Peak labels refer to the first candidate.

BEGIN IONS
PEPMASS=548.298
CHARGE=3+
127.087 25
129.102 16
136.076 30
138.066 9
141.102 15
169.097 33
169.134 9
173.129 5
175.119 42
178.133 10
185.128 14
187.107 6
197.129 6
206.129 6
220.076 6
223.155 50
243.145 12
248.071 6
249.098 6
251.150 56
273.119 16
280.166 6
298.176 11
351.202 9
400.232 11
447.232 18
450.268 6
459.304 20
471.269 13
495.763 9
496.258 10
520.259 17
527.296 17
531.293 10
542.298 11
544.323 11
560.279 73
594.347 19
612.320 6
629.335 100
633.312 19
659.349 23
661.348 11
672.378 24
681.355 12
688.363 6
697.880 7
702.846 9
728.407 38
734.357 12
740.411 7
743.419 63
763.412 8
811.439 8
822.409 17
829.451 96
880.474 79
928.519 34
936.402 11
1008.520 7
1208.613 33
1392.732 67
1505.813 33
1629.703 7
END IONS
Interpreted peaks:
175.119	y1
544.323	y4
672.378	y5
743.419	y6
880.474	y7
1008.520	y8
1208.613	y10
661.348	y11^2
1392.732	y12
1505.813	y13
251.150	b2
763.412	b7
527.296	y4-NH3
496.258	y8-NH3^2
560.279	y9-H2O^2
688.363	y12-NH3^2
223.155	a2
542.298	parent-H2O^3
185.128	int LA
First choice: HLALAEQHAQQLQR
Reliability: 99%
Mods: none
Elemental formula: C70H115N25O21
Matched intensity: 44%
Backbone bonds with an ion: 10 of 13
Residues the ladder does not order: A5-E6, Q11-Q13

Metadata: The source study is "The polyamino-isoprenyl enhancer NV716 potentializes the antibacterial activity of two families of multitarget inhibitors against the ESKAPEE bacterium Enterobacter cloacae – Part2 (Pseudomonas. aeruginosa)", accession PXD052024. Sample source (organism): Pseudomonas aeruginosa BWHPSA046. Recorded for this sample: strain: PAO1; material: total cell lysate; extract: streptavidin enrichment of desthiobiotin-clicked proteins. Enzyme: trypsin. The mass spectrometer used for acquisition was Q Exactive Plus. Fragment m/z values are singly charged equivalents where a charge could be assigned, and as recorded otherwise.